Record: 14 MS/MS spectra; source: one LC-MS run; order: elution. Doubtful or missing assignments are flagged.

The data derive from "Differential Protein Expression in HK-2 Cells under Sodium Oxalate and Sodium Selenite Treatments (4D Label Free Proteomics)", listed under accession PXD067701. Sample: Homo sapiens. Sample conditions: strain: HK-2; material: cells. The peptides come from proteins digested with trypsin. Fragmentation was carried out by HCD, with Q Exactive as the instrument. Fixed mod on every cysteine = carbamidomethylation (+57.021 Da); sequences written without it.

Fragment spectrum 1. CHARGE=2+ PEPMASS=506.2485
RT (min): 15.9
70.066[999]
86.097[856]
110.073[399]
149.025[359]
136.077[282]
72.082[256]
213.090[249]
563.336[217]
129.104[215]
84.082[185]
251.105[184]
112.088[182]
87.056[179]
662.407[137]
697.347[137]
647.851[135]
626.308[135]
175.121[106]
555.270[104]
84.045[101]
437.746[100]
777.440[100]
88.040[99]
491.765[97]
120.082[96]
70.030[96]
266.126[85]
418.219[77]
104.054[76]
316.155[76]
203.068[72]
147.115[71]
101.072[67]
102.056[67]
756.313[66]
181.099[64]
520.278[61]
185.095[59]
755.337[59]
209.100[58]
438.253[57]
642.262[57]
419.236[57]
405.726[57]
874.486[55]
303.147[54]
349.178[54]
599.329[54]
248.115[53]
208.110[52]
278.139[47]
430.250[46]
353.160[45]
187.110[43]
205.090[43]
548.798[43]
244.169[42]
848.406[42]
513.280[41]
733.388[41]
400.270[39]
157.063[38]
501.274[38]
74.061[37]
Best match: DYNVTANSK
How sure: low, 45%
Other contenders: none
Assigned peaks: [(147.115, "y1 +K"), (520.278, "y5"), (733.388, "y7 +NV"), (129.104, "y1-H2O"), (88.040, "a1"), (251.105, "a2"), (72.082, "immonium V"), (74.061, "immonium T"), (84.082, "immonium K-NH3"), (87.056, "immonium N"), (136.077, "immonium Y")]

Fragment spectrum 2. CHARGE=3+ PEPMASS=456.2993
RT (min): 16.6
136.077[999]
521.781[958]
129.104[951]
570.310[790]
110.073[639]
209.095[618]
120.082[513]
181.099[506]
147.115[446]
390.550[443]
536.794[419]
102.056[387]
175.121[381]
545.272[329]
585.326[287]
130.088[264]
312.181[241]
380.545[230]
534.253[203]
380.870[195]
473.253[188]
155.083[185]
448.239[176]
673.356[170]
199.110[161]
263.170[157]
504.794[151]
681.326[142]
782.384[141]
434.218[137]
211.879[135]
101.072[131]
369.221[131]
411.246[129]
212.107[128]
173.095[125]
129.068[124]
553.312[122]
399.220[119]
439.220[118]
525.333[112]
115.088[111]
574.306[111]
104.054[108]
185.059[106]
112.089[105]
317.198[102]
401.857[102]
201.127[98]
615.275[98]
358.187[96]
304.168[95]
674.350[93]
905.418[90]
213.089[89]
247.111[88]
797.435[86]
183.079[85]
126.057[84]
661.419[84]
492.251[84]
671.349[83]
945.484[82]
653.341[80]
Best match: unassigned

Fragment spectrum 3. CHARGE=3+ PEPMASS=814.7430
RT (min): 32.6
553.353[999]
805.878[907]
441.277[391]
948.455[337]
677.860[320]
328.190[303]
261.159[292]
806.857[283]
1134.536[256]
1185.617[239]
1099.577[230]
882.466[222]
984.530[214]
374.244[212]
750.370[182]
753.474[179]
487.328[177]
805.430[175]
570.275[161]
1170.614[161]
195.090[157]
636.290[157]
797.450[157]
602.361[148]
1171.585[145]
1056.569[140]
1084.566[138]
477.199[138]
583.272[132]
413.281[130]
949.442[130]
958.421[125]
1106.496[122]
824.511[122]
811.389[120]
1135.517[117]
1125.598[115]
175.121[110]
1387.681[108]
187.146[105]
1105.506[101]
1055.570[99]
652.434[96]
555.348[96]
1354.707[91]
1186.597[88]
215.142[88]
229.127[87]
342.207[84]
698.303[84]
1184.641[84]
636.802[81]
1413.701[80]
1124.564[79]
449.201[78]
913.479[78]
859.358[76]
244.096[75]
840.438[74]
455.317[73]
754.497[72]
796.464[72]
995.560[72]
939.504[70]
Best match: unknown

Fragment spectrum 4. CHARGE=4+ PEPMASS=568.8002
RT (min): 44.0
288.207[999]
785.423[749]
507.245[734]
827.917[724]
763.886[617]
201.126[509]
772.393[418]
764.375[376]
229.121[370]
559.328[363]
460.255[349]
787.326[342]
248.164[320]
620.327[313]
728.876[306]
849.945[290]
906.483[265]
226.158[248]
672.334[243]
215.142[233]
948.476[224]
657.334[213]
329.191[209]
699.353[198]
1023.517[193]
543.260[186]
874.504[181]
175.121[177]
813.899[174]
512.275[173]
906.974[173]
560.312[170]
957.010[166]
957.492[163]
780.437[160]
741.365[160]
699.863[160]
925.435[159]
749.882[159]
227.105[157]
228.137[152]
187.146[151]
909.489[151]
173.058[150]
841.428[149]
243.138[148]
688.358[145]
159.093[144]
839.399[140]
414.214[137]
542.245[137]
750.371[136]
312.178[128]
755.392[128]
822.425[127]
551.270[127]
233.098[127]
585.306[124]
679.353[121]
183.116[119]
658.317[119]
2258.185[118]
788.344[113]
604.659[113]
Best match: VEMTLEILNEKEADERPAGK
How sure: fairly high, 90%
Other contenders: none
Elemental formula: C96H162N26O35S; Intensity explained: 24%; Bonds covered: 9 of 19; Taxon: Homo sapiens
Assigned peaks: [(329.191, "y6²⁺"), (772.393, "y7 +D"), (672.334, "y12²⁺"), (728.876, "y13²⁺ +L"), (785.423, "y14²⁺ +I"), (849.945, "y15²⁺ +E"), (906.483, "y16²⁺ +L"), (604.659, "y16³⁺"), (957.010, "y17²⁺ +T"), (229.121, "b2 +VE"), (841.428, "y15-NH3²⁺"), (201.126, "a2")]
Probable co-eluting peptide: RQEEEDLLRVEEQLGSDTK (4+, m/z 569.29): y2 248.164, b3 414.214, y5 507.245, b4 543.260, y6 620.327, b6 787.326

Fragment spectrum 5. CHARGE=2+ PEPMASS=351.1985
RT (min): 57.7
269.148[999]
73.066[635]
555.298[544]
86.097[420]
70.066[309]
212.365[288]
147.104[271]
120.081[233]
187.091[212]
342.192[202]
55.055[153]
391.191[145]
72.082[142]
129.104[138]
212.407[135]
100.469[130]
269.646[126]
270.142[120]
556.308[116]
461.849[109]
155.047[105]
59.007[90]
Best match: AGRGGGAR
How sure: low, 45%
Other contenders: none
Assigned peaks: [(342.192, "b4")]

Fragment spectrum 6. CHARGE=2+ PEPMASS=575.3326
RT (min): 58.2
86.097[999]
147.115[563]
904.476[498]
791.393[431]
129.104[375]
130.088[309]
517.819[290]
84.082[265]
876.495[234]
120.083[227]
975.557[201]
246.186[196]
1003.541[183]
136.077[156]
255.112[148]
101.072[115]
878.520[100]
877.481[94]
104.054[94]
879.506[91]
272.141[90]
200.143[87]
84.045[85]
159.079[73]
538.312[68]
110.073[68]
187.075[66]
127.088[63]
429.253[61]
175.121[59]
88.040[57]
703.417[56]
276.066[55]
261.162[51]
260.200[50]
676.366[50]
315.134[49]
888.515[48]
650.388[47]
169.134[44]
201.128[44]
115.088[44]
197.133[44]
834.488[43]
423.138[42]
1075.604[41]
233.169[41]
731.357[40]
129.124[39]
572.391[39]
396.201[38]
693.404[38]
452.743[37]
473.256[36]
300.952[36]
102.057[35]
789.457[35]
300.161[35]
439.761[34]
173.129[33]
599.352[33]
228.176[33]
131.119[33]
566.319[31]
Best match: DRPFFAGLVK
How sure: medium, 75%
Other contenders: none
Assigned peaks: [(147.115, "y1 +K"), (246.186, "y2 +V"), (878.520, "y8"), (439.761, "y8²⁺"), (517.819, "y9²⁺ +R"), (272.141, "b2 +DR"), (791.393, "b7"), (396.201, "b7²⁺"), (904.476, "b8 +L"), (452.743, "b8²⁺"), (1003.541, "b9 +V"), (129.104, "y1-H2O"), (130.088, "y1-NH3"), (255.112, "b2-NH3"), (88.040, "a1"), (975.557, "a9"), (566.319, "parent-H2O²⁺"), (84.082, "immonium K-NH3"), (86.097, "immonium L/I"), (120.083, "immonium F")]

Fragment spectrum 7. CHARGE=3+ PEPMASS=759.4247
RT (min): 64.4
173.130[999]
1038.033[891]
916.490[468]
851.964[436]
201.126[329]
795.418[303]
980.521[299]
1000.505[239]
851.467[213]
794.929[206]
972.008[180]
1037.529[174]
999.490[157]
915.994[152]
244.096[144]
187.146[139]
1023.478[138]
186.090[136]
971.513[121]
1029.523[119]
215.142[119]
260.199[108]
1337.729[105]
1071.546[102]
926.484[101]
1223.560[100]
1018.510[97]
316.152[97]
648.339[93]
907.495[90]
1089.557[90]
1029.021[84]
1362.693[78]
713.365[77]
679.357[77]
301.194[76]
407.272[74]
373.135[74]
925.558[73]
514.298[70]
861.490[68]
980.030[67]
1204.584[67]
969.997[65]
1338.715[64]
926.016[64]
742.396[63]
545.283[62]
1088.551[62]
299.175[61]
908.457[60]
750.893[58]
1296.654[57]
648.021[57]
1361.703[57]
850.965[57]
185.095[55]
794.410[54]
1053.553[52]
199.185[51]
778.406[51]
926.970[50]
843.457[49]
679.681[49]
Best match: ANLQQAIVTPLKPVDNTYYK
How sure: fairly high, 90%
Other contenders: none
Elemental formula: C104H166N26O31; Intensity explained: 6%; Bonds covered: 5 of 19; Taxon: Homo sapiens
Assigned peaks: [(999.490, "y8"), (1337.729, "y11 +PLK"), (861.490, "y15²⁺"), (186.090, "b2 +AN"), (299.175, "b3 +L")]

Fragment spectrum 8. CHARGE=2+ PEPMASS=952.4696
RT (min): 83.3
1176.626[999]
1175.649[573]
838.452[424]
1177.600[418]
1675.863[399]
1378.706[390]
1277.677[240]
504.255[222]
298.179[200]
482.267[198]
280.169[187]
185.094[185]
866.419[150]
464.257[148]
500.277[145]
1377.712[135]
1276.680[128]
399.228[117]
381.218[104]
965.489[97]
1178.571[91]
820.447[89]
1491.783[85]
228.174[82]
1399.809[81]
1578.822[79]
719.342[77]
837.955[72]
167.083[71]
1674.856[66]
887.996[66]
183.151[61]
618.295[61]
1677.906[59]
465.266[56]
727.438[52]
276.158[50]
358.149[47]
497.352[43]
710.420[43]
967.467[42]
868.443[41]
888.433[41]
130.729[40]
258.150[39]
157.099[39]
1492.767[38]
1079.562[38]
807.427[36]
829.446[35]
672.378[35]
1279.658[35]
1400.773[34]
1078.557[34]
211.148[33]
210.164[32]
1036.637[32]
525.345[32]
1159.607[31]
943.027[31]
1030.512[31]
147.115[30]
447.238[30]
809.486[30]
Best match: unknown

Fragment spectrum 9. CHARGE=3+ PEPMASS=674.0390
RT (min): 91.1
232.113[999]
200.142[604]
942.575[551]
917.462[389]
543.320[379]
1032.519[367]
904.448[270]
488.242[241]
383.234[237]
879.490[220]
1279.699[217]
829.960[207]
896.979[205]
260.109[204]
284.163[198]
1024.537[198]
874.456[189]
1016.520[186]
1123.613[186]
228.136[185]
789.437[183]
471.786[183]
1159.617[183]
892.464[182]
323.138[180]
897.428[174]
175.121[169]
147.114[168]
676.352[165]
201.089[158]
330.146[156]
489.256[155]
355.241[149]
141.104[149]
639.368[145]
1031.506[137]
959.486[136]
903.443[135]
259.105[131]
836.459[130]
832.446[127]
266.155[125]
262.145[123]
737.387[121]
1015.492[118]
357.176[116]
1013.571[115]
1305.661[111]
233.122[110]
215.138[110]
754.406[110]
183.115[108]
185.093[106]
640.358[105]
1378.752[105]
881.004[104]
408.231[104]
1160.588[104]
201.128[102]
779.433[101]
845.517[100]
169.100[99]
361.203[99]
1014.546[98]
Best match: CVPSVVVGVVGMGHVPGIEK
How sure: fairly high, 90%
Other contenders: none
Elemental formula: C89H150N24O25S2; Intensity explained: 30%; Bonds covered: 8 of 19; Taxon: Homo sapiens
Assigned peaks: [(147.114, "y1 +K"), (543.320, "y5"), (836.459, "y8 +GHV"), (1024.537, "y10 +GM"), (1123.613, "y11 +V"), (1279.699, "y13 +GV"), (640.358, "y13²⁺"), (1378.752, "y14 +V"), (881.004, "y18²⁺"), (260.109, "b2 +CV"), (879.490, "b9-H2O"), (232.113, "a2"), (266.155, "internal VPS-H2O"), (284.163, "internal VPS"), (383.234, "internal VPSV")]

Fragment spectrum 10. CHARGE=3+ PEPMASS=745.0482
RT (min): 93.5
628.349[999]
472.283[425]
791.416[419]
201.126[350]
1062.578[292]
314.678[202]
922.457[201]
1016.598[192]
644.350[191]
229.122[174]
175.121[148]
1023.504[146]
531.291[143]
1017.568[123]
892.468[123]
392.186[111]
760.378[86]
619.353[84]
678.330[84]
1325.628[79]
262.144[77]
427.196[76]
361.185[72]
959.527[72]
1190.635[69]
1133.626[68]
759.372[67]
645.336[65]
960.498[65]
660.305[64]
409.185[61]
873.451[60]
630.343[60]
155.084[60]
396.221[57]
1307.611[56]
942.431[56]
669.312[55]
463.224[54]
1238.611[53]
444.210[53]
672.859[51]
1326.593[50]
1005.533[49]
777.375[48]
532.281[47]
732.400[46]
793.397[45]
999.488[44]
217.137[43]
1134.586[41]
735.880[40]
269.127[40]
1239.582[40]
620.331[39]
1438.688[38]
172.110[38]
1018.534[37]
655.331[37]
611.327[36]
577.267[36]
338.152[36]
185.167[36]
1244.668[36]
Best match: not identified

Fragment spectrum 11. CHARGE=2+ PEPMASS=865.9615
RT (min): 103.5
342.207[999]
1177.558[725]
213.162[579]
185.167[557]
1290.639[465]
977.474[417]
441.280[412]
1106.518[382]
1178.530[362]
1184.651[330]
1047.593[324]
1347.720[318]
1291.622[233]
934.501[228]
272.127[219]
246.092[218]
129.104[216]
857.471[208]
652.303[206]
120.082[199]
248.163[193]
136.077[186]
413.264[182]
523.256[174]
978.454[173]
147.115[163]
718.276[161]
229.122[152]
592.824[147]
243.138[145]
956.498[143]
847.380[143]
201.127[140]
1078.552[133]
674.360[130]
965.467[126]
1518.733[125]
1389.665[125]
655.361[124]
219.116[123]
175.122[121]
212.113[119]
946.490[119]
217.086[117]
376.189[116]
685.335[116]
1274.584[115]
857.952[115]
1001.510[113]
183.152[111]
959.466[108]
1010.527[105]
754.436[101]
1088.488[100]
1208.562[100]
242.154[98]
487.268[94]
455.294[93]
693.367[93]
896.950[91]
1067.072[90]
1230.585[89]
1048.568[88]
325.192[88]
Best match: unknown

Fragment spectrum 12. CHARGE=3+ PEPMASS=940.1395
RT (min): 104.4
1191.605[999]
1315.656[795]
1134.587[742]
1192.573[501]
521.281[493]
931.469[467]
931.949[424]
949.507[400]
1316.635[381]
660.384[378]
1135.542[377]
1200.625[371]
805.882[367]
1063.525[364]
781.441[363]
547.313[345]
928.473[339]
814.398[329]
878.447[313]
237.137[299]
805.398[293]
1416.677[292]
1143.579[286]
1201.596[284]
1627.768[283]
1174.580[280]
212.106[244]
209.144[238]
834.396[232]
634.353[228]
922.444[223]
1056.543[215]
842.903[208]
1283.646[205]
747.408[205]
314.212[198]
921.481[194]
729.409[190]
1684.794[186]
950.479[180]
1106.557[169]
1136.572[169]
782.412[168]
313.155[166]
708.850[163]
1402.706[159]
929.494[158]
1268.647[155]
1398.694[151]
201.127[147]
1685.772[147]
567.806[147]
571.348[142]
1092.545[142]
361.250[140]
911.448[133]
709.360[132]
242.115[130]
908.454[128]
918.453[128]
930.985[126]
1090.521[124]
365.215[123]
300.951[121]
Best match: unidentified

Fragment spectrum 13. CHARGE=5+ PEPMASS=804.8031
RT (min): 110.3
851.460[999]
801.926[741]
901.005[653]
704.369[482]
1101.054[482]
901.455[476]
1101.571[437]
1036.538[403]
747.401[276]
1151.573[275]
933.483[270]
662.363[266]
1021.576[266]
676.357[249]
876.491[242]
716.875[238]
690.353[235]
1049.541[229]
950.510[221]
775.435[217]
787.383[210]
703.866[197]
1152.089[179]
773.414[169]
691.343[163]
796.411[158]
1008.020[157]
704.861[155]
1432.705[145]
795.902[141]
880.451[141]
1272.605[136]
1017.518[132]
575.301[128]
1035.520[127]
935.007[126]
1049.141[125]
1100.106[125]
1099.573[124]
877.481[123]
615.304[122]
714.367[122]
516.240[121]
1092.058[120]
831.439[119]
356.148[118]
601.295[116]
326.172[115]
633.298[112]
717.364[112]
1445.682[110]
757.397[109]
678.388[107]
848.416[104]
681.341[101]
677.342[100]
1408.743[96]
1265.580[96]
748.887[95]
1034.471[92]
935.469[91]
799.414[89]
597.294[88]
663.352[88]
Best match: FKETGVITPEEFVAAGDHLVHHCPTWQWATGEELK
How sure: fairly high, 90%
Other contenders: none
Elemental formula: C183H267N47O54S; Intensity explained: 22%; Bonds covered: 11 of 34; Taxon: Homo sapiens
Assigned peaks: [(575.301, "y5"), (676.357, "y6 +T"), (747.401, "y7 +A"), (933.483, "y8 +W"), (1445.682, "y12"), (848.416, "y22³⁺"), (662.363, "b6"), (775.435, "b7 +I"), (876.491, "b8 +T"), (681.341, "b19³⁺"), (714.367, "b20³⁺ +V"), (615.304, "y10-H2O²⁺"), (801.926, "b15-NH3²⁺")]

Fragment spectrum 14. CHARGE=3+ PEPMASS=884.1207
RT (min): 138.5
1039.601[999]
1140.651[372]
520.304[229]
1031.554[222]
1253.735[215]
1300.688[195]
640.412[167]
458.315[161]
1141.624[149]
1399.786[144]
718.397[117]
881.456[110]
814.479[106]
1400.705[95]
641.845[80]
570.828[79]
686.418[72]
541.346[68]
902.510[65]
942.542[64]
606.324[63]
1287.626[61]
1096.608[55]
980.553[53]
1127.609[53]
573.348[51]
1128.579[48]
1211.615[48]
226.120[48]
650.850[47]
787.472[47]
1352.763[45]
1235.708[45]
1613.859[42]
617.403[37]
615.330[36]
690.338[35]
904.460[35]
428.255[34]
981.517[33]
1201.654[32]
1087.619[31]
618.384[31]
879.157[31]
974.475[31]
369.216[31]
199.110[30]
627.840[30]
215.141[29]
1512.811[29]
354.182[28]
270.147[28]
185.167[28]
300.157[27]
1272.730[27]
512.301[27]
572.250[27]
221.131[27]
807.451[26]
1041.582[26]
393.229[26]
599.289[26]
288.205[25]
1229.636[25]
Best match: unassigned